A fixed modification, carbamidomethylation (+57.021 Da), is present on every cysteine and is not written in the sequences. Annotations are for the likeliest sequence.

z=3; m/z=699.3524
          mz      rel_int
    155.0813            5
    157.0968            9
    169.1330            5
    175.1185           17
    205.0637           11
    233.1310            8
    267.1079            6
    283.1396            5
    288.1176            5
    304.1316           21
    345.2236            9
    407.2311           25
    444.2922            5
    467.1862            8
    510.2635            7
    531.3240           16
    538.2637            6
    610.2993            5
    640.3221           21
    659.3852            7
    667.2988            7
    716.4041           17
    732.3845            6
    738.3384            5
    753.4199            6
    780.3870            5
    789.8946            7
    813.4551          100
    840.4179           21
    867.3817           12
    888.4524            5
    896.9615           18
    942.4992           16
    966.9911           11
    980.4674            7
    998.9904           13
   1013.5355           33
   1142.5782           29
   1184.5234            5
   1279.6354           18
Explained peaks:
175.1185,y1 +R
345.2236,y3 +GI
444.2922,y4 +V
531.3240,y5 +S
659.3852,y6 +Q
716.4041,y7 +G
813.4551,y8 +P
407.2311,y8++
942.4992,y9 +E
1013.5355,y10 +A
1142.5782,y11 +E
1279.6354,y12 +H
640.3221,y12++
732.3845,y14++ +AL
789.8946,y15++ +D
840.4179,y16++ +T
896.9615,y17++ +L
998.9904,y19++ +GM[+15.9949]
157.0968,b2 +VG
304.1316,b3 +M[+15.9949]
888.4524,y17-NH3++
966.9911,y19-CH4SO++
155.0813,int. PG
205.0637,int. GM[+15.9949]
267.1079,int. HE
283.1396,int. PGQ
288.1176,int. TDA
467.1862,int. HEAE
Likeliest peptide: VGM[+15.9949]LTDALHEAEPGQSVGIR
Probability: 0.99
Runners-up: none close
Molecular formula: C88H146N26O31S; Precursor error: -0.7 ppm; Explained intensity: 86%; Neutral mass: 2095.035 Da; Residues the ladder does not order: A7-L8, G18-I19

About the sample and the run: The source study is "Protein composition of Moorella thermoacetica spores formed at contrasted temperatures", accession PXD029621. Organism: Moorella thermoacetica ATCC 39073. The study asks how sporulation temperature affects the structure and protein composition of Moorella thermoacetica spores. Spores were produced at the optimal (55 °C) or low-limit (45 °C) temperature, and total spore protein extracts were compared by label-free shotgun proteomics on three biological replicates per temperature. The sample: strain: ATCC 39073; material: spores; treatment: sporulation at 55 °C; medium: meat liver agar; extract: total spore protein extract. Enzymatic digestion was performed using trypsin. The instrument in this experiment was Exactive Plus; ions were fragmented by HCD.